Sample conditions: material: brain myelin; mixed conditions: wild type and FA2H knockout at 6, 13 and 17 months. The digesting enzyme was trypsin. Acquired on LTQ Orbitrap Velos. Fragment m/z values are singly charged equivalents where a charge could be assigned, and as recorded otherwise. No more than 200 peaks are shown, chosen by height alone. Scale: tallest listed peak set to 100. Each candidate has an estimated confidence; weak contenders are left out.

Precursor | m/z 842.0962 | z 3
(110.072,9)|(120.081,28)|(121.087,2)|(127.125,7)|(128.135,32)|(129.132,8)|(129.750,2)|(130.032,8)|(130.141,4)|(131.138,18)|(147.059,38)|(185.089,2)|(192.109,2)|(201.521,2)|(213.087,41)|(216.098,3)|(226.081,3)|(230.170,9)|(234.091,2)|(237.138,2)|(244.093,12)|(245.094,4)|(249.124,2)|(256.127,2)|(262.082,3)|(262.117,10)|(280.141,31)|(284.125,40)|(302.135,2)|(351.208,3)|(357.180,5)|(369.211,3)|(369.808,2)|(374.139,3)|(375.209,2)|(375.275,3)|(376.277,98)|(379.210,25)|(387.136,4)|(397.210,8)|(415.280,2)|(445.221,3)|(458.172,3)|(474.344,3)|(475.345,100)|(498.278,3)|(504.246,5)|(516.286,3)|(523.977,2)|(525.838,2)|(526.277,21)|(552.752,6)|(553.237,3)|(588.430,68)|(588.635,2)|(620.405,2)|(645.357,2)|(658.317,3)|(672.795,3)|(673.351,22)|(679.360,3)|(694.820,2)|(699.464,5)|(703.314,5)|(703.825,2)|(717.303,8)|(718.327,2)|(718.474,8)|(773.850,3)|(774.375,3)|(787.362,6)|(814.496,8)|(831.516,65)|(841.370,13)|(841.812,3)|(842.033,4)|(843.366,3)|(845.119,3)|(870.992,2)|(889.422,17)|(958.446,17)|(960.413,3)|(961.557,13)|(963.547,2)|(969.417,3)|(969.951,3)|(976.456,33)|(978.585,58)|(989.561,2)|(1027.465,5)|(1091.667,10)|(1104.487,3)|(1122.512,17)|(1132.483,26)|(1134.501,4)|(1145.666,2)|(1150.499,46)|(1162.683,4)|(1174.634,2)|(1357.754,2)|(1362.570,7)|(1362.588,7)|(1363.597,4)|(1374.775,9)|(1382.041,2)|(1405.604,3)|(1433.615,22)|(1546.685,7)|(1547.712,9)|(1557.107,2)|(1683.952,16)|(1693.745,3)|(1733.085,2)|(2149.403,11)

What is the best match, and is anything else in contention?
AAHVFFTDSC(pam)PDALFNELVK(tmt)
Certainty: 0.99

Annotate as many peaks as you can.
| m/z | ion |
|---|---|
| 110.07 | imm H |
| 120.08 | imm F |
| 127.13 | tag reporter |
| 128.14 | tag reporter |
| 129.13 | tag reporter |
| 130.14 | tag reporter |
| 131.14 | tag reporter |
| 213.09 | internal PD |
| 216.10 | internal NE-CO |
| 226.08 | internal NE-H2O |
| 230.17 | tag ion |
| 244.09 | internal NE |
| 245.09 | internal NE+i |
| 249.12 | internal FT |
| 262.12 | internal FN |
| 280.14 | b3 |
| 284.13 | internal PDA |
| 357.18 | internal NEL |
| 376.28 | y1 |
| 379.21 | b4 |
| 387.14 | internal C(pam)PD |
| 397.21 | internal PDAL |
| 445.22 | b8^2 |
| 458.17 | internal C(pam)PDA |
| 475.35 | y2 |
| 504.25 | internal LFNE |
| 526.28 | b5 |
| 588.43 | y3 |
| 658.32 | internal PDALFN |
| 672.80 | b12-H2O^2 |
| 673.35 | b6 |
| 699.46 | y4-H2O |
| 717.30 | b13^2 |
| 773.85 | b14^2 |
| 814.50 | y5-NH3 |
| 831.52 | y5 |
| 889.42 | b8 |
| 958.45 | b9-H2O |
| 960.41 | b17-NH3^2 |
| 961.56 | y6-NH3 |
| 976.46 | b9 |
| 978.59 | y6 |
| 1091.67 | y7 |
| 1122.51 | a10 |
| 1132.48 | b10-H2O |
| 1145.67 | y8-NH3 |
| 1150.50 | b10 |
| 1357.75 | y10-NH3 |
| 1362.57 | b12 |
| 1374.78 | y10 |
| 1433.62 | b13 |
| 1546.69 | b14 |

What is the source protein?
Syntaxin-binding protein 1 (Stxbp1, O08599), residues 101 to 120.